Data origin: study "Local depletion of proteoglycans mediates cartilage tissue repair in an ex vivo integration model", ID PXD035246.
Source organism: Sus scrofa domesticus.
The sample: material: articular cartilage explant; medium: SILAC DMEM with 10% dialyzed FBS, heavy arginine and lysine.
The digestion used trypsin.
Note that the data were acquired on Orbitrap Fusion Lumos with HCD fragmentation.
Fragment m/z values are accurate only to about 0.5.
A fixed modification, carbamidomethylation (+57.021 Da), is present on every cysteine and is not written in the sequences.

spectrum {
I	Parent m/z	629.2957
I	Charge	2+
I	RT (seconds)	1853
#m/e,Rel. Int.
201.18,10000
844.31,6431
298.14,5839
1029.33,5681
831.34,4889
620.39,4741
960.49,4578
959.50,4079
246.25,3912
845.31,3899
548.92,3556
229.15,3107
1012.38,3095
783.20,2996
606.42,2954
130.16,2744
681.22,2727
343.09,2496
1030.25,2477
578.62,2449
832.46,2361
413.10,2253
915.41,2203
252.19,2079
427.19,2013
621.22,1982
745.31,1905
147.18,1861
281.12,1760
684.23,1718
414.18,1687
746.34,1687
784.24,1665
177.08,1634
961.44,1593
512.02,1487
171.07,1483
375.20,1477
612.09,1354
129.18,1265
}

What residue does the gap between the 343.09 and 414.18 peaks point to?
A residue mass of 71.04, that of alanine (A), matches the observed gap of 71.09.

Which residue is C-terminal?
Lysine [K].

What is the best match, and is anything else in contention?
  DINAYNGEEPK[+8.0142] | confident

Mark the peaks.
a2 = 201.18 | b2 = 229.15 | y2 = 252.19 | b3 = 343.09 | b4 = 414.18 | p-18(2+) = 620.39 | y6 = 681.22 | y7 = 844.31 | y7 13C = 845.31 | y8 = 915.41 | y9-17 = 1012.38 | y9 = 1029.33 | y9 13C = 1030.25

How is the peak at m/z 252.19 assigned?
Assignment for m/z 252.19: y2, i.e. the last 2 residues (PK), charge 1+.